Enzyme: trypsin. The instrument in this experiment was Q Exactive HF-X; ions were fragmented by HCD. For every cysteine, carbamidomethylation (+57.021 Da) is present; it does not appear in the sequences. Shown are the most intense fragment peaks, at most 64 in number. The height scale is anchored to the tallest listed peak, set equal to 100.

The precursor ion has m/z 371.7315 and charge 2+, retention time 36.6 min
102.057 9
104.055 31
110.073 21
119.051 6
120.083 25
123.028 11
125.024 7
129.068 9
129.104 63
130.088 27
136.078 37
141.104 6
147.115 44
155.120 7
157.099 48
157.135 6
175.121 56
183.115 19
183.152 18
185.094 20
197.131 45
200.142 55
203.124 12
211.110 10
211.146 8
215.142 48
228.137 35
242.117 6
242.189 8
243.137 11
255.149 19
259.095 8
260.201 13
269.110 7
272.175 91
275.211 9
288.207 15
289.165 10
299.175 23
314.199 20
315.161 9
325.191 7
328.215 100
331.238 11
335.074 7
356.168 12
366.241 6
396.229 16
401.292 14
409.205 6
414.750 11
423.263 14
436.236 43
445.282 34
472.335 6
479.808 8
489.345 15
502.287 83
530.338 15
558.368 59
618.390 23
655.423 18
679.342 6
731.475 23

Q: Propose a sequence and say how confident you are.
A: SPLNALK
Chance of being right: 0.99

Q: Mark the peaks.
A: 147.115 y1, 260.201 y2, 331.238 y3, 445.282 y4, 558.368 y5, 655.423 y6, 328.215 y6(2+), 185.094 b2, 129.104 y1-H2O, 130.088 y1-NH3, 242.189 y2-H2O, 157.099 a2, 299.175 internal LNA, 325.191 internal PLN, 396.229 internal PLNA

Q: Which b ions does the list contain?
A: b2.

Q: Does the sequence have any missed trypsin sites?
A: None present.

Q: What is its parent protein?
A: Uncharacterized protein (CKN69_12795, A0A7Z8CWR6, Carnobacterium divergens), residues 62 to 68.